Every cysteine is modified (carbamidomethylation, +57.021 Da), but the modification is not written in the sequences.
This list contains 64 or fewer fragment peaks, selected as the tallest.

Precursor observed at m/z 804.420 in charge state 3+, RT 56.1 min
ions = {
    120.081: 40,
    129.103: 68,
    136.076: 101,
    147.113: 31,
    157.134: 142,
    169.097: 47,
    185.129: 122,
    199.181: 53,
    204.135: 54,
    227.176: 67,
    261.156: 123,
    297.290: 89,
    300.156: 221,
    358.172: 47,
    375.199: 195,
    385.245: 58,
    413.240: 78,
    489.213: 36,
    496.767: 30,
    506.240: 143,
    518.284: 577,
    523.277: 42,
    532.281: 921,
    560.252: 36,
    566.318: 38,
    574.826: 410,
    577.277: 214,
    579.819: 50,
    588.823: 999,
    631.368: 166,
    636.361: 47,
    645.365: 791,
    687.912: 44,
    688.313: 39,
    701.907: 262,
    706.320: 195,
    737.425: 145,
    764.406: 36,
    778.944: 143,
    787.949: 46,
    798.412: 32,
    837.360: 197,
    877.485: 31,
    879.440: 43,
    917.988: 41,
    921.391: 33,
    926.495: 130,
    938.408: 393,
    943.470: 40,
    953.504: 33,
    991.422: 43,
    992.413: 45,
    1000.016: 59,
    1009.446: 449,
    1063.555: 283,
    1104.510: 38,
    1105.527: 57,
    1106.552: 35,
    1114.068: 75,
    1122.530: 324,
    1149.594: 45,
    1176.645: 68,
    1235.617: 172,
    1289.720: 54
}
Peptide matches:
- LADLIERDHLLLATMEAMNGGK	99%
Modifications: none; Formula: C103H175N29O33S2; Calculated mass: 2410.2349 Da; Share of listed intensity explained: 81%; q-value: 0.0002; Protein: Aldehyde dehydrogenase 1A1 (ALDH1A1, P48644); Position in protein: 92-113; Species: Bos taurus; Measured neutral mass: 2410.238 Da; Order taken from the database: E6-D8
Annotation:
y1-H2O+: 129.103
y1+: 147.113
a2+: 157.134
b2+: 185.129
internal LI-CO: 199.181
y2+: 204.135
internal LI: 227.176
y3+: 261.156
b3+: 300.156
y4-NH3+: 358.172
y4+: 375.199
a4+: 385.245
b4+: 413.240
y5-NH3+: 489.213
y5+: 506.240
b9-H2O++: 523.277
b9++: 532.281
y6-NH3+: 560.252
y6+: 577.277
b10-H2O++: 579.819
b10++: 588.823
b11-H2O++: 636.361
b11++: 645.365
y7-H2O+: 688.313
b12++: 701.907
y7+: 706.320
b13++: 737.425
b14-H2O++: 778.944
b14++: 787.949
parent-H2O+++: 798.412
y8+: 837.360
b16++: 917.988
b8+: 926.495
y9+: 938.408
y17++: 943.470
b17++: 953.504
y10-NH3+: 992.413
y18++: 1000.016
y10+: 1009.446
b9+: 1063.555
y11-H2O+: 1104.510
y20++: 1114.068
y11+: 1122.530
y21++: 1149.594
b10+: 1176.645
y12+: 1235.617
b11+: 1289.720

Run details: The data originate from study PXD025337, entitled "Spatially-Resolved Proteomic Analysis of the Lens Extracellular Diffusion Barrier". Organism of origin: Bos taurus. Conditions of this sample: material: lens cortex (laser capture microdissected). The protein sample was treated with trypsin for digestion. Acquired on Q Exactive Plus with HCD.